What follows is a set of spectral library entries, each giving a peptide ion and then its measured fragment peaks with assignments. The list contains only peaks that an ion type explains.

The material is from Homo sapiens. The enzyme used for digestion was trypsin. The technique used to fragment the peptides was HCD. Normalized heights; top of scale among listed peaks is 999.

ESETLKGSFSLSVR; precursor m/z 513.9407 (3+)
102.06	508	a1
120.08	994	imm. F
175.12	181	y1
189.09	130	a2
197.13	534	internal TL-H2O
199.07	138	b2-H2O
215.14	283	internal TL
217.08	81	b2
274.19	85	y2
361.22	999	y3
429.16	152	b4-H2O
474.30	583	y4
490.78	219	y9++
561.34	807	y5
597.85	122	y11++
653.36	85	y12-H2O++
662.37	82	y12++
662.87	82	y12++ M+1
705.88	76	y13++
706.39	78	y13++ M+1
708.40	156	y6
814.40	211	b8-H2O
852.46	375	y8
980.55	109	y9
Est. probability: 99%